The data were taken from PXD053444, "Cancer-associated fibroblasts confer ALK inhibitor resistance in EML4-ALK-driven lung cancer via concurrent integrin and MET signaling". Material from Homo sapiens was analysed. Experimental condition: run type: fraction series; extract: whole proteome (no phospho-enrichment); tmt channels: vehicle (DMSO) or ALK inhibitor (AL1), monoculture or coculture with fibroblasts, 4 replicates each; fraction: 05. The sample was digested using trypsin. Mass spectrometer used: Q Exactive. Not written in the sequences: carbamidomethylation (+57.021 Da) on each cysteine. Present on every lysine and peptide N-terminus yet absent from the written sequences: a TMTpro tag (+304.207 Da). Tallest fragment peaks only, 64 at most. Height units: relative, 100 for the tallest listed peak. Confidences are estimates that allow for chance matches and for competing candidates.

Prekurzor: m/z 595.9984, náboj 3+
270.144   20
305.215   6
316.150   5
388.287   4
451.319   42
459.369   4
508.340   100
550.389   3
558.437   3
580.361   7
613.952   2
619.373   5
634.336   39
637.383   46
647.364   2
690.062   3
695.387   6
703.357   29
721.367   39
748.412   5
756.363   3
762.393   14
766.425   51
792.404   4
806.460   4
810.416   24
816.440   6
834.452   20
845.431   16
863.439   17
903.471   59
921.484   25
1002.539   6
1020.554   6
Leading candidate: DDVSISVEEGK (confidence 99%)
Mods: only the fixed ones; Formula: C64[13C]14H130N14[15N]4O28; Theoretical neutral mass: 1784.9653 Da; Precursor error: +4.5 ppm; Matched intensity: 79%; Cleavages seen: 8 of 10; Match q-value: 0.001; Protein's organism: Homo sapiens; Measured neutral mass: 1784.973 Da; Stretches of unproven order: D1-V3
Peak annotations:
  305.215 tag ion
  316.150 int SVE
  451.319 y1
  508.340 y2
  619.373 y3-18
  634.336 b3
  637.383 y3
  703.357 b4-18
  721.367 b4
  748.412 y4-18
  766.425 y4
  806.460 a5
  816.440 b5-18
  834.452 b5
  903.471 b6-18
  921.484 b6
  1002.539 b7-18
  1020.554 b7